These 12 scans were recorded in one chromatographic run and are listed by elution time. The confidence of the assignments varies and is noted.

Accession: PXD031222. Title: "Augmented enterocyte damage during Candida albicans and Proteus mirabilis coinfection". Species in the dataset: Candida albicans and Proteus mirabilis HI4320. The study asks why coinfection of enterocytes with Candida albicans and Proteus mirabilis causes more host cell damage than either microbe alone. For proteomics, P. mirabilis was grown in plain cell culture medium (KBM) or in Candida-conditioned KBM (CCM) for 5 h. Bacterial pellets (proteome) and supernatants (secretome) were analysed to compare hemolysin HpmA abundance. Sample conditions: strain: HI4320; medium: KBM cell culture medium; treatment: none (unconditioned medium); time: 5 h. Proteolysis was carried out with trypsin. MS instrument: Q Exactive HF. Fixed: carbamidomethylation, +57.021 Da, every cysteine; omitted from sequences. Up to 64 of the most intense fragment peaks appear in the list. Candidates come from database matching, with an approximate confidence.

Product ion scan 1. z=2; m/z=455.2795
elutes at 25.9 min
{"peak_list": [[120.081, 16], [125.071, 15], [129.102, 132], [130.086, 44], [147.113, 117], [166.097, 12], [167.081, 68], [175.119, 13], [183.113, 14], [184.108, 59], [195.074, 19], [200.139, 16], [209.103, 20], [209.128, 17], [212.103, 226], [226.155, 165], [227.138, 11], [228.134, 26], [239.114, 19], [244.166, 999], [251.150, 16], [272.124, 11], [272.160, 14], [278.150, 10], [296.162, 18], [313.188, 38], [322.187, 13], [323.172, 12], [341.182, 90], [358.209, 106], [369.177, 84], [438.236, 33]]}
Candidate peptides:
- INILHATK	strong
Molecular formula: C41H72N12O11
Error: +0.1 ppm
Protein: Type VI secretion system contractile sheath large subunit (PMI0748, B4ET60)
Precursor neutral mass: 908.544 Da
Residues the ladder does not order: I1-N2, I3-T7
Matched peaks: [(129.102, "y1-H2O"), (147.113, "y1"), (130.086, "y1-NH3"), (228.134, "b2"), (200.139, "a2")]

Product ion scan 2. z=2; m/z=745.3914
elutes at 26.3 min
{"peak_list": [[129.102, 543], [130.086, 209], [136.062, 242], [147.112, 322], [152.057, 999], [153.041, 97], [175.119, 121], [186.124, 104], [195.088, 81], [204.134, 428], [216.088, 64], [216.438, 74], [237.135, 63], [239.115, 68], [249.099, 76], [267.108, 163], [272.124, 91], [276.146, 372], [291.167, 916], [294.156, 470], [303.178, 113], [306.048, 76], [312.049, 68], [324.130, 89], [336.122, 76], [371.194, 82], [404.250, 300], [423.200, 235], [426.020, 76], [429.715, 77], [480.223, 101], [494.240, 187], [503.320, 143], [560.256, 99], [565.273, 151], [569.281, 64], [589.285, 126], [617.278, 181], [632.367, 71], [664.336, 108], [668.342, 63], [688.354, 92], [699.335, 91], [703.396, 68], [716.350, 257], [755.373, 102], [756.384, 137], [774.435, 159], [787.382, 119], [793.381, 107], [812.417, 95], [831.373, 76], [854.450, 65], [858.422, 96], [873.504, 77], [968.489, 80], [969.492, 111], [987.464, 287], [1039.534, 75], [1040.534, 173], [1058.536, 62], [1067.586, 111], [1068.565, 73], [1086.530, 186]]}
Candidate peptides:
- GVHEGHVAAEVISGK	very strong
Molecular formula: C64H104N20O21
Error: -0.2 ppm
Protein: Dihydrolipoyl dehydrogenase (lpdA, B4F0Y6)
Precursor neutral mass: 1488.768 Da
Residues the ladder does not order: G1-H3
Matched peaks: [(291.167, "y3"), (129.102, "a2"), (294.156, "b3"), (204.134, "y2"), (276.146, "b3-H2O"), (147.112, "y1"), (404.250, "y4"), (987.464, "b10"), (716.350, "b7"), (423.200, "b4"), (130.086, "y1-NH3"), (494.240, "b10++"), (1086.530, "b11"), (617.278, "b6"), (267.108, "int. HE"), (774.435, "y8"), (503.320, "y5"), (589.285, "a6"), (787.382, "b8"), (1067.586, "y11"), (186.124, "y2-H2O"), (480.223, "b5"), (858.422, "b9"), (688.354, "a7"), (272.124, "int. AAE"), (324.130, "int. HEG"), (371.194, "int. VAAE"), (195.088, "int. GH"), (429.715, "b9++"), (873.504, "y9"), (249.099, "int. HE-H2O"), (632.367, "y6"), (239.115, "int. HE-CO"), (703.396, "y7"), (237.135, "int. VH"), (1058.536, "a11")]
Probable second peptide in the scan: TSM(ox)LANVSVHEQR, 2+, precursor 744.37. Ions: y1 175.119, y2 303.178, b3 336.122, y4 569.281, y5 668.342, y7 854.450, y8 968.489, y9 1039.534

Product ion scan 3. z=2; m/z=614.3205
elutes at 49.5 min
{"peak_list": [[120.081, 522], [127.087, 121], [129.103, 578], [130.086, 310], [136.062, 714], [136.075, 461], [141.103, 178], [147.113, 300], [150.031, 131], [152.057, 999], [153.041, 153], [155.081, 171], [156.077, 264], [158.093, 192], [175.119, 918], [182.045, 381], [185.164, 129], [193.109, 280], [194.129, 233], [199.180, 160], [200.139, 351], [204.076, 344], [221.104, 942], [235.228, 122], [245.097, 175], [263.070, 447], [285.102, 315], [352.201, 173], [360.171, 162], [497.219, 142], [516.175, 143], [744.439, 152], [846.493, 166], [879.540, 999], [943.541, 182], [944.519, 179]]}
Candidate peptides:
- M(ox)HPM(ox)LNIAIR	strong
Molecular formula: C52H90N16O14S2
Error: +0.1 ppm
Protein: Inositol-1-monophosphatase (suhB, B4EZV1)
Precursor neutral mass: 1226.626 Da
Residues the ladder does not order: M1-H2, M4-I9
Matched peaks: [(879.540, "y8-CH4SO"), (221.104, "b2-CH4SO"), (175.119, "y1"), (285.102, "b2"), (158.093, "y1-NH3"), (943.541, "y8"), (846.493, "y7")]

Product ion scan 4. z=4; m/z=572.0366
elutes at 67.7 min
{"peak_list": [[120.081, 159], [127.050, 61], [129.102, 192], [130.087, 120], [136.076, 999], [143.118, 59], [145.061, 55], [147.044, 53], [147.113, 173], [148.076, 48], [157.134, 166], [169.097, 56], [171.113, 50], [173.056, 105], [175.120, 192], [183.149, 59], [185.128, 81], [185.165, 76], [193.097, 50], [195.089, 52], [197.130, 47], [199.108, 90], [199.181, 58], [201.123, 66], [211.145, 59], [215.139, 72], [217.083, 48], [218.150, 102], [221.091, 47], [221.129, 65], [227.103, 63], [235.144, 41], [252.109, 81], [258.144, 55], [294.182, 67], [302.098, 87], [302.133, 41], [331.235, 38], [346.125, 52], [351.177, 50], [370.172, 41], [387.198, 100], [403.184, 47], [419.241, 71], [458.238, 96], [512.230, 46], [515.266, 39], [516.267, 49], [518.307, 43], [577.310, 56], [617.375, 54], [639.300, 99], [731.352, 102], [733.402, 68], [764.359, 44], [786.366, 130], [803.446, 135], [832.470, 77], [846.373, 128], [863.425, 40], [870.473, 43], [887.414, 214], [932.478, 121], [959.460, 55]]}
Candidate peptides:
- YGDEIGGHVMSGHIVTTAEIAK	strong
Molecular formula: C99H157N27O33S
Error: +0.7 ppm
Protein: Riboflavin synthase (ribE, B4EWN3)
Precursor neutral mass: 2284.117 Da
Residues the ladder does not order: Y1-G2, D3-I14, T16-E19
Matched peaks: [(136.076, "immonium Y"), (129.102, "y1-H2O"), (147.113, "y1"), (130.087, "y1-NH3"), (218.150, "y2"), (302.098, "int. GDE"), (252.109, "int. GGH"), (832.470, "y8"), (733.402, "y7"), (201.123, "y2-NH3"), (193.097, "a2"), (351.177, "int. GGHV"), (403.184, "int. TTAE"), (221.091, "b2"), (302.133, "int. TAE"), (331.235, "y3")]
Probable second peptide in the scan: SGITFSEEFK, 2+, precursor 572.78. Ions: b2 145.061, b3 258.144, y2 294.182, y5 639.300, y6 786.366, y7 887.414

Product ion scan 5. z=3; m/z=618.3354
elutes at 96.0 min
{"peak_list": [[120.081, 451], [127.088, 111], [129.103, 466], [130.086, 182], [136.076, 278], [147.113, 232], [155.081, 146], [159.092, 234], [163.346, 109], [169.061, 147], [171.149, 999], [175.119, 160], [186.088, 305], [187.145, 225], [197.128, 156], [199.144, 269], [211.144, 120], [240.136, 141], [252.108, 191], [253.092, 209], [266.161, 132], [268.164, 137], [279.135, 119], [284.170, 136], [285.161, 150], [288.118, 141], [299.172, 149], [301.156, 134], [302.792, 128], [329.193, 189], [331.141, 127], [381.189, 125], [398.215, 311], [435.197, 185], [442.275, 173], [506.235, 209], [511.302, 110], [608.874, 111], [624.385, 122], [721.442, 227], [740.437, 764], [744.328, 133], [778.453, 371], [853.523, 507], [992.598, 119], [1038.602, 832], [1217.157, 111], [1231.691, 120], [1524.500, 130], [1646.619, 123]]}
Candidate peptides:
- VGNGFTEGVTIGPLINHK	strong
Molecular formula: C83H133N23O25
Error: +0.0 ppm
Protein: Succinate-semialdehyde dehydrogenase (gabD, B4F284)
Precursor neutral mass: 1851.984 Da
Residues the ladder does not order: V1-V9, T10-I11
Matched peaks: [(129.103, "a2"), (120.081, "immonium F"), (778.453, "y7"), (398.215, "y3"), (147.113, "y1"), (721.442, "y6"), (130.086, "y1-NH3"), (288.118, "int. TEG"), (268.164, "int. IGP"), (284.170, "y2"), (744.328, "b8-H2O"), (266.161, "y2-H2O"), (381.189, "y3-NH3"), (624.385, "y5"), (992.598, "y9"), (511.302, "y4")]
Probable second peptide in the scan: VVGQLGQILGPR, 2+, precursor 618.87. Ions: y1 175.119, b2 199.144, y3 329.193, y4 442.275, y8 853.523, y10 1038.602

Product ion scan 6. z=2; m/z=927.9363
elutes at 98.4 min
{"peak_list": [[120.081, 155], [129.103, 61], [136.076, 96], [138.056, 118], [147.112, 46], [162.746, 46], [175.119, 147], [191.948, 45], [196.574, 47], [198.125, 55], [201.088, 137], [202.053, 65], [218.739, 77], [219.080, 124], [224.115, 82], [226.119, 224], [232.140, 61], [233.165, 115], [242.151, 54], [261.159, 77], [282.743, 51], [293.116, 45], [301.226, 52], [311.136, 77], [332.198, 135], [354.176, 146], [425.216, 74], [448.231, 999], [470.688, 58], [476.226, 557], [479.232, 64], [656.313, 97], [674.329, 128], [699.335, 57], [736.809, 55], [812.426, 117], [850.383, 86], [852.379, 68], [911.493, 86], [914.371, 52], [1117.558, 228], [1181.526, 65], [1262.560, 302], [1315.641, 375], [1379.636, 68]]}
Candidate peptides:
- (pyro)-QLGGHPTPAVGFAM(ox)GMER	very weak
- (pyro)-QLGGHPTPAVGFAMGM(ox)ER	very weak
Precursor neutral mass: 1853.858 Da
Matched peaks under the best match: [(448.231, "a5"), (476.226, "b5"), (1315.641, "y13-CH4SO"), (120.081, "immonium F"), (175.119, "y1"), (674.329, "b7"), (656.313, "b7-H2O"), (850.383, "y8-CH4SO"), (1379.636, "y13"), (1181.526, "y11"), (914.371, "y8")]

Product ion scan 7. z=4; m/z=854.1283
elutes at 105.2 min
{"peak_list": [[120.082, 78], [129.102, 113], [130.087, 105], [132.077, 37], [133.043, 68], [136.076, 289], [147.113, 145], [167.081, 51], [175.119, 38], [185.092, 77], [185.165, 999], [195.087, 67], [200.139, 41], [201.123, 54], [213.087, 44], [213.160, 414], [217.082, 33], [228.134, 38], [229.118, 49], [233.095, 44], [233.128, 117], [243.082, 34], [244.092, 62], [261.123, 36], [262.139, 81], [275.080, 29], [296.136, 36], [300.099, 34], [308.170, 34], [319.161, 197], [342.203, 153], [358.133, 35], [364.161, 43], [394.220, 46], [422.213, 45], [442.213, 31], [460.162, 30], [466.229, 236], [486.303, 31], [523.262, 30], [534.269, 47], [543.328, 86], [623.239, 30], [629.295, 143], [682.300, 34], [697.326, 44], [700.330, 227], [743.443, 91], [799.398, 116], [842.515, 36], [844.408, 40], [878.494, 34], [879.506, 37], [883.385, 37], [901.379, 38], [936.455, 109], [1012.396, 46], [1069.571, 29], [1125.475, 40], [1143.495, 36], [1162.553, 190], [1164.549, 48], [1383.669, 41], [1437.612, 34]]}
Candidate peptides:
- LVEMGGIGHTSCLYTDQDNCPEHVAYFGDK	strong
Molecular formula: C146H217N39O50S3
Error: +1.2 ppm
Protein: Aldehyde-alcohol dehydrogenase (adhE, B4EXR9)
Precursor neutral mass: 3412.484 Da
Residues the ladder does not order: L1-V2, M4-C20, P21-E22
Matched peaks: [(185.165, "a2"), (213.160, "b2"), (136.076, "immonium Y"), (466.229, "y4"), (700.330, "y6"), (319.161, "y3"), (1162.553, "y10"), (342.203, "b3"), (147.113, "y1"), (629.295, "y5"), (799.398, "y7"), (129.102, "y1-H2O"), (936.455, "y8"), (130.087, "y1-NH3"), (262.139, "y2"), (120.082, "immonium F"), (133.043, "immonium C(cam)"), (195.087, "int. GH"), (244.092, "int. DQ"), (201.123, "int. VE-CO"), (229.118, "int. VE"), (534.269, "int. PEHVA"), (697.326, "int. PEHVAY"), (364.161, "int. PEH"), (228.134, "int. GGI"), (296.136, "int. GHT"), (358.133, "int. QDN"), (308.170, "int. IGH"), (217.082, "int. TD"), (275.080, "int. NC")]

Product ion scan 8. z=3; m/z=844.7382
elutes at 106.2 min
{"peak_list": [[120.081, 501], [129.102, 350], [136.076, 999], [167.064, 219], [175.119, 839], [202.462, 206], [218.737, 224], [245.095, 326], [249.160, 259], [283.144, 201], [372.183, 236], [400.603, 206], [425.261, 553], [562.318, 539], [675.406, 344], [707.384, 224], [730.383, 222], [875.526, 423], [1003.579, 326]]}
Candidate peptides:
- LPM(ox)FYNMTEEEQQTVIHHIR	weak
- LPMFYNM(ox)TEEEQQTVIHHIR	weak
Protein: dTDP-4-amino-4,6-dideoxygalactose transaminase (rffA, B4F1W4)
Precursor neutral mass: 2531.193 Da
Matched peaks under the best match: [(136.076, "immonium Y"), (175.119, "y1"), (425.261, "y3"), (562.318, "y4"), (120.081, "immonium F"), (875.526, "y7"), (675.406, "y5"), (245.095, "int. PM(ox)"), (1003.579, "y8")]

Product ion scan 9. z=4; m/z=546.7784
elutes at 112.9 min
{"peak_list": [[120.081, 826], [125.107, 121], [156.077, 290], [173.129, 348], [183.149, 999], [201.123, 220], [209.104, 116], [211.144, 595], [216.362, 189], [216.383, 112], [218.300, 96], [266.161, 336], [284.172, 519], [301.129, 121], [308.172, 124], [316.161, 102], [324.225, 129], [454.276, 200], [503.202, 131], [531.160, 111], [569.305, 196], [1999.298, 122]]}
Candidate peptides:
- LSPLLAMYHAQNFEDAVHK	weak
Precursor neutral mass: 2183.084 Da
Matched peaks: [(120.081, "immonium F"), (284.172, "y2"), (173.129, "a2"), (266.161, "y2-H2O"), (201.123, "b2"), (454.276, "y4"), (569.305, "y5"), (324.225, "int. PLL"), (308.172, "int. AVH")]

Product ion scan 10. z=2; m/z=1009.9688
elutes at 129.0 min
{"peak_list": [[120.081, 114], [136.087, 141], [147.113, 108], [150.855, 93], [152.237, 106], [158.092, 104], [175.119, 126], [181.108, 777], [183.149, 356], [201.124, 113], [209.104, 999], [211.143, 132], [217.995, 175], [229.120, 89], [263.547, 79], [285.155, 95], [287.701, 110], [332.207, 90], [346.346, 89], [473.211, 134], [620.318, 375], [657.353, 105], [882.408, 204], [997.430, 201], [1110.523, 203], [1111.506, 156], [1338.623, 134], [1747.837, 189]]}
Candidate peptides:
- HAPIM(ox)DEVLDFDTVMNR	strong
Molecular formula: C86H135N23O29S2
Error: -0.3 ppm
Protein: Formate acetyltransferase (pflB, B4EV98)
Precursor neutral mass: 2017.923 Da
Residues the ladder does not order: H1-A2, P3-D6, E7-V8, F11-D12, T13-N16
Matched peaks: [(209.104, "b2"), (181.108, "a2"), (620.318, "y5"), (183.149, "int. PI-CO"), (882.408, "y7"), (1110.523, "y9"), (997.430, "y8"), (1338.623, "y11"), (211.143, "int. PI"), (175.119, "y1"), (120.081, "immonium F"), (201.124, "int. TV"), (158.092, "y1-NH3"), (229.120, "int. EV")]

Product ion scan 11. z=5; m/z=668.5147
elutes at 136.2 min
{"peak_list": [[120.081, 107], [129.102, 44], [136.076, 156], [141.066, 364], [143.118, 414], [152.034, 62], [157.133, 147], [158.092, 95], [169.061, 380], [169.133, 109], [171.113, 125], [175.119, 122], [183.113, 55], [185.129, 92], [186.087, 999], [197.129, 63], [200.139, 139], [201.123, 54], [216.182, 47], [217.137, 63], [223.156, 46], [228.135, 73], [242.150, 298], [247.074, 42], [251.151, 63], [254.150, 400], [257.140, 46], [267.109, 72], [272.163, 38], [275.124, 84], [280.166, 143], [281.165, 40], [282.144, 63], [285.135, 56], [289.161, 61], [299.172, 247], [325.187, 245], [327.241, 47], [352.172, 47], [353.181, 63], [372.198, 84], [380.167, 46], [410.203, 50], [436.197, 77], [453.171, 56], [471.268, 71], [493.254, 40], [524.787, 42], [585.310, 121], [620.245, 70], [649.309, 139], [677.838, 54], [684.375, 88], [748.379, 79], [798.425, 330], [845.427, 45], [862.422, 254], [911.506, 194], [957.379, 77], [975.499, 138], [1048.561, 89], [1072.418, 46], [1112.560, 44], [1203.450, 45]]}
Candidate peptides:
- ANLAGLMDGYFHHEADIEGGQHLNVNVM(ox)NR	strong
Molecular formula: C142H216N44O46S2
Error: +0.4 ppm
Protein: Formate acetyltransferase (pflB, B4EV98)
Precursor neutral mass: 3337.537 Da
Residues the ladder does not order: A1-N2, A4-E18, G19-Q21, N26-V27
Matched peaks: [(186.087, "b2"), (169.061, "b2-NH3"), (798.425, "y7-CH4SO"), (242.150, "int. LAG"), (862.422, "y7"), (299.172, "b3"), (911.506, "y8-CH4SO"), (136.076, "immonium Y"), (649.309, "y5"), (975.499, "y8"), (175.119, "y1"), (585.310, "y5-CH4SO"), (120.081, "immonium F"), (158.092, "a2"), (1048.561, "y9-CH4SO"), (684.375, "y6-CH4SO"), (372.198, "y3-CH4SO"), (748.379, "y6"), (436.197, "y3"), (471.268, "y4-CH4SO"), (282.144, "b3-NH3"), (353.181, "b4-NH3"), (289.161, "y2"), (453.171, "int. HEAD"), (677.838, "y12++"), (410.203, "b5-NH3"), (380.167, "int. GGQH"), (1112.560, "y9"), (281.165, "b3-H2O"), (493.254, "int. QHLN")]

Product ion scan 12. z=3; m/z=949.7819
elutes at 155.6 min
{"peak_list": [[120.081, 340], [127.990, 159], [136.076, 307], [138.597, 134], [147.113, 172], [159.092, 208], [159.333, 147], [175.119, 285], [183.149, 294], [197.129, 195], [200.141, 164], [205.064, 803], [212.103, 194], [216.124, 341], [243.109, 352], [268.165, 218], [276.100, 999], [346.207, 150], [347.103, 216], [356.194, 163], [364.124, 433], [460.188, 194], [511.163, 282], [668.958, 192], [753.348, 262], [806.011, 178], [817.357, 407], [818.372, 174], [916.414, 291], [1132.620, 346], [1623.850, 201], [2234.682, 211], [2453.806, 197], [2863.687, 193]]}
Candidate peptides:
- M(ox)GAMATINQVLDQETAQLVAEEM(ox)GHK	weak
Precursor neutral mass: 2846.324 Da
Matched peaks: [(276.100, "b3"), (205.064, "b2"), (817.357, "y7"), (916.414, "y8"), (753.348, "y7-CH4SO"), (212.103, "b3-CH4SO"), (147.113, "y1"), (356.194, "int. INQ")]